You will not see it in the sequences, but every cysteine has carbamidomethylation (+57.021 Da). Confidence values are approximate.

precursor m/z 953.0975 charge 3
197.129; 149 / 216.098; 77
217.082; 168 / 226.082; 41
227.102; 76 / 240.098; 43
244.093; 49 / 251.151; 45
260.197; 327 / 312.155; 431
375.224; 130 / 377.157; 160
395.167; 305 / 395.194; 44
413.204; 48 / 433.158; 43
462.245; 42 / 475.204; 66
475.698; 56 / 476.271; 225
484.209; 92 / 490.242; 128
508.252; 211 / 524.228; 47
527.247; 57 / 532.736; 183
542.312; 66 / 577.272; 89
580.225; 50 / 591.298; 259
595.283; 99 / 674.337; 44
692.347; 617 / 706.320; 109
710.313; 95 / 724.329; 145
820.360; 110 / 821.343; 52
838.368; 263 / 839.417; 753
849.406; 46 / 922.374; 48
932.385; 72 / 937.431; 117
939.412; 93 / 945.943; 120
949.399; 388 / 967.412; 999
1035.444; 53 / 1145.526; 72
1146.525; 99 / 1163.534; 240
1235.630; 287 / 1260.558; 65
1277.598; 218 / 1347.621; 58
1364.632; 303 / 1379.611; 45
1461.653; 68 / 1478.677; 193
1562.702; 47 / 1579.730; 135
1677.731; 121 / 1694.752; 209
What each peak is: 967.412: b8, 839.417: y7, 692.347: y6, 312.155: PVD internal, 949.399: b8-H2O, 260.197: y2, 395.167: b3, 1364.632: y12, 838.368: b7, 591.298: y5, 1163.534: b10, 476.271: y4, 1277.598: y11, 508.252: b4, 1694.752: y15, 1478.677: y13, 532.736: b9^2, 217.082: SE internal, 377.157: b3-H2O, 197.129: PV internal, 724.329: b6, 1579.730: y14, 375.224: y3, 490.242: b4-H2O, 945.943: y17^2, 937.431: y17-NH3^2, 820.360: b7-H2O, 706.320: b6-H2O, 595.283: b5, 1146.525: b10-H2O+i, 939.412: a8, 484.209: b8^2, 577.272: b5-H2O, 216.098: TN internal, 227.102: EP internal, 1145.526: b10-H2O, 1461.653: y13-NH3, 475.204: b8-H2O^2, 1260.558: b11-H2O, 527.247: PVDTN internal, 475.698: b8-NH3^2, 821.343: b7-NH3, 244.093: EN internal, 413.204: PVDT internal, 524.228: b9-NH3^2, 251.151: HL internal, 1379.611: b12, 674.337: y6-H2O, 433.158: TDTD internal, 240.098: b2-H2O, 226.082: EN-H2O internal
Sequence: EQHLSENEPVDTNSD(-18.01)NNLFTDTDLK
Probability correct: 80%
Other candidates: EQHLSENEPVDTNS(-18.01)DNNLFTDTDLK (5%); other (15%)
Localization is not certain.
Protein: Nibrin (NBN, O60934)
Taxon: Homo sapiens
Precursor neutral mass: 2856.271 Da

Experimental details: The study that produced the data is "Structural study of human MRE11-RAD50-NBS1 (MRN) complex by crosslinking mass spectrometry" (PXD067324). Species sampled: Homo sapiens. Sample conditions: material: purified recombinant MRN complex with ATM and DNA; strain: Expi293F (expression host); treatment: BS3 crosslinking with 80 bp dsDNA, ATP and ATM; extract: in-gel trypsin digest. The digest was prepared with trypsin. What were the spectra measured on? Orbitrap Exploris 480. Peaks come from MaxQuant's processed lists, in which most multiply charged fragments are given as 1+.